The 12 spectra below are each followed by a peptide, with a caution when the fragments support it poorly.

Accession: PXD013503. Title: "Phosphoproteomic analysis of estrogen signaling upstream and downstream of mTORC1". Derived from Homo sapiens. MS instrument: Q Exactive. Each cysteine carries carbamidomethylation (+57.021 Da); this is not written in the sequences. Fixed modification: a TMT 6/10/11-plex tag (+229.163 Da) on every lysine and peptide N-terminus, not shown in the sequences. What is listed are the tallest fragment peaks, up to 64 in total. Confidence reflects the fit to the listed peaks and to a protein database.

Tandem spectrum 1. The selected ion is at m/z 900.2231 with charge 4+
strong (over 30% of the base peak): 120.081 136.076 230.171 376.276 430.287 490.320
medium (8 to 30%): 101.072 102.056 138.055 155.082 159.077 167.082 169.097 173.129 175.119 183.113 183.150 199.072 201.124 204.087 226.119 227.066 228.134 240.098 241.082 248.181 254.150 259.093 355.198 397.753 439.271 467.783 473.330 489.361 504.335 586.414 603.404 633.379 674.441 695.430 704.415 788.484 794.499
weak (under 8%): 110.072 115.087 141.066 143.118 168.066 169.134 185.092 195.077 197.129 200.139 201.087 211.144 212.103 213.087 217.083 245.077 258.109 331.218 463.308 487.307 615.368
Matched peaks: no ion series assigned
Top candidate: not identified

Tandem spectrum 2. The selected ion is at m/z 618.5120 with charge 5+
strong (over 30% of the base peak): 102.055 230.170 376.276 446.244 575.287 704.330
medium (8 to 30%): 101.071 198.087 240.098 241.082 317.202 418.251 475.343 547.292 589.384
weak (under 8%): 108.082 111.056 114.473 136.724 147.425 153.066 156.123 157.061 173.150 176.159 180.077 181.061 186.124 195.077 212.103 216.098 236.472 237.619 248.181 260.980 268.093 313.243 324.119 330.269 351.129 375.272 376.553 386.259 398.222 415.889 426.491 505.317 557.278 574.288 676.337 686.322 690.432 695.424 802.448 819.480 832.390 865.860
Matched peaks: no ion series assigned
Top candidate: no peptide assigned

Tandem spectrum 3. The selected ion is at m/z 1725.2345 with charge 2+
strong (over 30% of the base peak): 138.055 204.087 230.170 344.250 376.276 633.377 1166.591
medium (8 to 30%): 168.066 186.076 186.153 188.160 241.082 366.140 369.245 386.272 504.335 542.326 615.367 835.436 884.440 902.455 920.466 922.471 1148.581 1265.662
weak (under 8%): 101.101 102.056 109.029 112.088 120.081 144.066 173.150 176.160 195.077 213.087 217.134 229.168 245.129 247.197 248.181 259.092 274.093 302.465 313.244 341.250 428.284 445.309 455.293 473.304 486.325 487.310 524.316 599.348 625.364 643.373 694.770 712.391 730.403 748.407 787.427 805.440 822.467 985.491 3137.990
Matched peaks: no ion series assigned
Top candidate: unidentified

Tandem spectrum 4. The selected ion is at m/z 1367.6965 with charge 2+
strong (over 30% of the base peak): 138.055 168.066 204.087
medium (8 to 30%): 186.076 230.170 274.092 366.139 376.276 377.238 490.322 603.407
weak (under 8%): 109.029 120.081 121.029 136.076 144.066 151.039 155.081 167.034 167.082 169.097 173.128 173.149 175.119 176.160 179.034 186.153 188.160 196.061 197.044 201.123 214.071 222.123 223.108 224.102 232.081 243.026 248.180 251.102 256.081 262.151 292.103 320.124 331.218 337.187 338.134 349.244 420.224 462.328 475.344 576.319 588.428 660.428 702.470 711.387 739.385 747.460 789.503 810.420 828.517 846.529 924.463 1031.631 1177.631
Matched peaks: 376.276 y1 +K, 475.344 y2 +V, 588.428 y3 +L, 702.470 y4 +N, 789.503 y5 +S, 1031.631 y7 +EI, 377.238 b1 +F, 490.322 b2 +I, 603.407 b3 +I, 660.428 b4 +G, 747.460 b5 +S, 846.529 b6 +V, 1177.631 b9 +SED, 828.517 b6-H2O, 349.244 a1, 462.328 a2, 120.081 imm. F, 230.170 cleaved tag
Top candidate: FIIGSVSEDNS[+79.9663]EDEISNLVK at M+1
Conf.: 80%
Lower-ranked matches: FIIGSVS[+79.9663]EDNSEDEISNLVK at M+1 (confidence 5%)
The site of the modification is ambiguous.

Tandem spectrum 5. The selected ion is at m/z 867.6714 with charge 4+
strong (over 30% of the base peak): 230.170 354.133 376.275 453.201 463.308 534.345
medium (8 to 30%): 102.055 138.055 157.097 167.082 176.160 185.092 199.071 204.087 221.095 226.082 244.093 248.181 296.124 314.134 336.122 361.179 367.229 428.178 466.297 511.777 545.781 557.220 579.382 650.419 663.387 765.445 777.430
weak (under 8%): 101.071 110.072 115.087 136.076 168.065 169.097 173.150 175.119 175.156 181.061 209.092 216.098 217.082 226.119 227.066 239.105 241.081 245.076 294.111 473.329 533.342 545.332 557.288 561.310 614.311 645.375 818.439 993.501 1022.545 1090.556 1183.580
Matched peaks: no ion series assigned
Top candidate: none found

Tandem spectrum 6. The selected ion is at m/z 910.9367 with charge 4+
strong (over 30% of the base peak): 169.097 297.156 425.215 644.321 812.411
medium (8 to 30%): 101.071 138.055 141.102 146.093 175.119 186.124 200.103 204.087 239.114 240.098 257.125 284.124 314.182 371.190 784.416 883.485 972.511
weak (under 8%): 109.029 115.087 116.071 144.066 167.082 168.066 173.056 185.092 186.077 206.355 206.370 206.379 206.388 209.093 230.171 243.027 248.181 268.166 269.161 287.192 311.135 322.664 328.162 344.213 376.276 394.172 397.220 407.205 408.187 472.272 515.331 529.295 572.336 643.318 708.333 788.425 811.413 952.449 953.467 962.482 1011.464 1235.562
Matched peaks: no ion series assigned
Top candidate: no reliable match

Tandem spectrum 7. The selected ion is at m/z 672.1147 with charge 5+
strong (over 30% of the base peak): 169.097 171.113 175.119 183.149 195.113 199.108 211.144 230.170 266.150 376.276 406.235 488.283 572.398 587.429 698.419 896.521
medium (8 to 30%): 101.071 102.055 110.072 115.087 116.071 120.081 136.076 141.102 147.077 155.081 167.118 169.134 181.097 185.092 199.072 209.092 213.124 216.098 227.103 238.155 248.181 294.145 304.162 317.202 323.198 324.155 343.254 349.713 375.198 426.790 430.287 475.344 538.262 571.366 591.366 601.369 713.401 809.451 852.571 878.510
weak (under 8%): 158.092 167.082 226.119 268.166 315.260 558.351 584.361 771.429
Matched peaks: no ion series assigned
Top candidate: unidentified

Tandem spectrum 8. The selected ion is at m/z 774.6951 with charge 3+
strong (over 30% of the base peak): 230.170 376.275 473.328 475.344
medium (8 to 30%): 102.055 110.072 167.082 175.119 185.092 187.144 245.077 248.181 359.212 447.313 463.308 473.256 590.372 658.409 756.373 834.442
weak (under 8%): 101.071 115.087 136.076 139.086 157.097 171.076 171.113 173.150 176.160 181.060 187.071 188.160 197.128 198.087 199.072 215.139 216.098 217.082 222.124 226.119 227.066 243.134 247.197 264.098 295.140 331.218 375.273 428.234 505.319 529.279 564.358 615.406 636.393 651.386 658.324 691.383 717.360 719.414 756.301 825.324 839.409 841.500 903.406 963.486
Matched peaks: 376.275 y1 +K, 475.344 y2 +V, 590.372 y3 +D, 719.414 y4 +E, 834.442 y5 +D, 963.486 y6 +E, 359.212 b1 +E, 756.301 b4 +S[+79.9663]TE, 839.409 y13-H2O^2, 428.234 b2-H3PO4, 529.279 b3-H3PO4, 658.324 b4-H3PO4, 825.324 b5-H2O, 331.218 a1, 102.055 imm. E, 230.170 cleaved tag
Top candidate: ES[+79.9663]TESSNTTIEDEDVK
Conf.: 80%
Lower-ranked matches: EST[+79.9663]ESSNTTIEDEDVK (confidence 15%)
The site of the modification is ambiguous.

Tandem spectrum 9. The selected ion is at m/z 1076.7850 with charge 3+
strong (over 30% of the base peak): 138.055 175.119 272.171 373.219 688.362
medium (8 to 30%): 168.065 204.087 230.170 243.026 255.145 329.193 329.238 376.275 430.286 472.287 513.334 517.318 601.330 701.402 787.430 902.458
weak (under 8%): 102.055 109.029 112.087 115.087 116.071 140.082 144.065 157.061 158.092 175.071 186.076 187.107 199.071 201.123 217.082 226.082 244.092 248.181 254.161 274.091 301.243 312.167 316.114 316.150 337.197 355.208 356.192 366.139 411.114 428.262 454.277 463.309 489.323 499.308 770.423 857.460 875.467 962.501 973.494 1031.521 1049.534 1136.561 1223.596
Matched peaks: no ion series assigned
Top candidate: unknown

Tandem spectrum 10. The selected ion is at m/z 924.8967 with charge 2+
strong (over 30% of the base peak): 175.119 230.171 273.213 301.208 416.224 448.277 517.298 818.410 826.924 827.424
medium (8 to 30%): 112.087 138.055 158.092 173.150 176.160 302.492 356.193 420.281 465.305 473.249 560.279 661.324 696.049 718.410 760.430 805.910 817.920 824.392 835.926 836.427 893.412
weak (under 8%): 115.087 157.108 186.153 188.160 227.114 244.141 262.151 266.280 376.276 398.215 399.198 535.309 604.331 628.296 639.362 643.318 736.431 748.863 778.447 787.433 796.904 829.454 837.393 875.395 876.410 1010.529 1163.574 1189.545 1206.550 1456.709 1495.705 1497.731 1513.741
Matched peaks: 175.119 y1 +R, 262.151 y2 +S, 416.224 y4 +PG, 473.249 y5 +G, 560.279 y6 +S, 661.324 y7 +T, 824.392 y8 +Y, 301.208 b1 +A, 448.277 b2 +F, 535.309 b3 +S, 157.108 y1-H2O, 158.092 y1-NH3, 244.141 y2-H2O, 398.215 y4-H2O, 399.198 y4-NH3, 643.318 y7-H2O, 893.412 y9-H3PO4, 517.298 b3-H2O, 604.331 b4-H3PO4, 760.430 b5-H3PO4, 273.213 a1, 420.281 a2, 112.087 imm. R-NH3, 230.171 cleaved tag
Top candidate: AFSS[+79.9663]RS[+79.9663]YTSGPGSR
Conf.: 80%
Lower-ranked matches: AFS[+79.9663]SRS[+79.9663]YTSGPGSR (confidence 15%)
The site of the modification is ambiguous.

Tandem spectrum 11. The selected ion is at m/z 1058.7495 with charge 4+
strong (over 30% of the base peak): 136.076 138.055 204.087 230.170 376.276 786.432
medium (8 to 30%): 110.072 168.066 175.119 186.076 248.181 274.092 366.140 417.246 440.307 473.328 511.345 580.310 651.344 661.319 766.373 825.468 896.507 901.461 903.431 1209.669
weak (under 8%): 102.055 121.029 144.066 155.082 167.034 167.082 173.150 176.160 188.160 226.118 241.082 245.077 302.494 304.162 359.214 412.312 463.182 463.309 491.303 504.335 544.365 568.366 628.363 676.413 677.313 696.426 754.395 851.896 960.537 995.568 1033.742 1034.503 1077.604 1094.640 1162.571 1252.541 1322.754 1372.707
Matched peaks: no ion series assigned
Top candidate: none found

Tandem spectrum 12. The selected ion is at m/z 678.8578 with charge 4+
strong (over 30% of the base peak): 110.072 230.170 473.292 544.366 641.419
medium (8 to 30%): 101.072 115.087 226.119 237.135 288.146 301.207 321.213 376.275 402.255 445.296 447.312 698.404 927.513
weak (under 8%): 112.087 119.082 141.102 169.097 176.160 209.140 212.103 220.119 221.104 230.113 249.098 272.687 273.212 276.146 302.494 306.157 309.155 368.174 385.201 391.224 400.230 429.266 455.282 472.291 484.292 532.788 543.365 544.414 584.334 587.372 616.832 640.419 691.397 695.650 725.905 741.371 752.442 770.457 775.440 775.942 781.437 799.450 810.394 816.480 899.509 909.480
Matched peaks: 376.275 y1 +K, 447.312 y2 +A, 544.366 y3 +P, 272.687 y3^2, 641.419 y4 +P, 321.213 y4^2, 770.457 y5 +E, 691.397 y10^2, 301.207 b1 +A, 402.255 b2 +T, 473.292 b3 +A, 698.404 b5 +PQ, 799.450 b6 +T, 927.513 b7 +Q, 532.788 b8^2 +H, 725.905 y11-H3PO4^2, 775.440 y12-H3PO4^2, 455.282 b3-H2O, 781.437 b6-H2O, 616.832 b10-H3PO4^2, 273.212 a1, 445.296 a3, 899.509 a7, 141.102 internal AP-CO, 169.097 internal AP, 209.140 internal HV-CO, 212.103 internal QT-H2O, 226.119 internal PQ, 230.113 internal QT, 237.135 internal HV, 288.146 internal MR, 385.201 internal PMR, 741.371 internal PMRQVE, 101.072 imm. Q, 110.072 imm. H, 112.087 imm. R-NH3, 230.170 cleaved tag, 775.942 y12-H3PO4^2 iso1
Top candidate: ATAPQTQHVS[+79.9663]PMRQVEPPAK at M+1
Conf.: 99%